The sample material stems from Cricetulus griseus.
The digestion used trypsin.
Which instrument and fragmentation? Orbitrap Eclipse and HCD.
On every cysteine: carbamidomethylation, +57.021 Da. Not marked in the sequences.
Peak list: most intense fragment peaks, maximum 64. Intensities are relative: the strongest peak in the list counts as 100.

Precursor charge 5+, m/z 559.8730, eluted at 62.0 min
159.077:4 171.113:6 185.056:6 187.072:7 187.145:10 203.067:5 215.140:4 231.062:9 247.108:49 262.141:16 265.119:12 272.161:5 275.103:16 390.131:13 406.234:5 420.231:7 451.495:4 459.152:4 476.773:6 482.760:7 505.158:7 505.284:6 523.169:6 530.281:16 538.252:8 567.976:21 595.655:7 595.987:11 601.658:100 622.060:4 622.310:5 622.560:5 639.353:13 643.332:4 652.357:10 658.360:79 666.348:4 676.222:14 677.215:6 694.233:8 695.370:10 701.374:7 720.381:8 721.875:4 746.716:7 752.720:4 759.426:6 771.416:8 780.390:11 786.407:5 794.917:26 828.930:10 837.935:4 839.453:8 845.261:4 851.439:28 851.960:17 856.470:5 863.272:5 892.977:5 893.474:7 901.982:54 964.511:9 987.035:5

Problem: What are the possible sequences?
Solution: EYDDNGEGITLFRPSHLANKFEDK [99%]

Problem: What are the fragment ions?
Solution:
ion	m/z
internal GE-CO	159.077
internal GI	171.113
internal GE	187.072
internal IT-CO	187.145
internal DD-CO	203.067
internal IT	215.140
internal DD	231.062
y2	262.141
a2	265.119
internal GIT	272.161
b2-H2O	275.103
b3-H2O	390.131
y8 2+	482.760
b4-H2O	505.158
b4	523.169
y13 3+	530.281
y4	538.252
y14 3+	567.976
y15 3+	601.658
y16 3+	639.353
y11 2+	643.332
y17 3+	658.360
y5	666.348
b6-H2O	676.222
b6	694.233
y18 3+	701.374
y19 3+	720.381
y6	780.390
y13-NH3 2+	786.407
y13 2+	794.917
b8-NH3	863.272
y15-H2O 2+	892.977
y15-NH3 2+	893.474
y15 2+	901.982
y8	964.511
y17 2+	987.035